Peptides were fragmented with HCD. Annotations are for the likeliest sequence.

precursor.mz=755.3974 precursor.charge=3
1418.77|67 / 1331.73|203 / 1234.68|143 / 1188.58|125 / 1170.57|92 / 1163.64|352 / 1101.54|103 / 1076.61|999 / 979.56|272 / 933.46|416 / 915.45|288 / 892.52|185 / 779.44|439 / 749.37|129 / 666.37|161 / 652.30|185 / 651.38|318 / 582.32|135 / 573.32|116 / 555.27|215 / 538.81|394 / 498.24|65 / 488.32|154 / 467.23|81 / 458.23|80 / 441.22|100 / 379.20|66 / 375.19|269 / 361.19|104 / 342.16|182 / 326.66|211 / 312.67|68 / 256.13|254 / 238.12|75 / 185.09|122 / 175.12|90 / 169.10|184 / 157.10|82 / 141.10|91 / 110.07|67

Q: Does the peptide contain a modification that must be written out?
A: No modifications to list.

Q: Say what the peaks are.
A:
  1076.61 y9+
  779.44 y6+
  933.46 b10+
  538.81 y9++
  1163.64 y10+
  651.38 y5+
  915.45 b10-H2O+
  979.56 y8+
  375.19 b8++
  256.13 internal SPA
  555.27 b6+
  326.66 b7++
  1331.73 y12+
  892.52 y7+
  169.10 internal PA
  342.16 b3+
  666.37 y12++
  488.32 y4+
  1234.68 y11+
  582.32 y10++
  749.37 b8+
  1188.58 b13+
  185.09 internal PS
  573.32 y10-H2O++
  1101.54 b12+
  441.22 b4+
  1170.57 b13-H2O+
  141.10 internal PA-CO
  175.12 y1+
  157.10 internal VG
  467.23 b10++
  458.23 b10-H2O++
  238.12 internal SPA-H2O
  1418.77 y13+
  110.07 imm H
  379.20 internal PPPS
  498.24 b5+

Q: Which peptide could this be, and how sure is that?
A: FGHVGGPPPSPASPSIQYSILR
Estimated confidence: 0.99

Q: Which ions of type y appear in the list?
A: y1, y4, y5, y6, y7, y8, y9, y10, y11, y12 and y13.

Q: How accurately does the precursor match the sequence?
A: A theoretical m/z of 755.3989 puts the error at -2.0 ppm.

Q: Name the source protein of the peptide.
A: Reticulon-1 (RTN1, Q16799), residues 434 to 455.

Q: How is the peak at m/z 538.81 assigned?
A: The m/z 538.81 peak is y9++, meaning the last 9 residues (PSIQYSILR), charge 2+.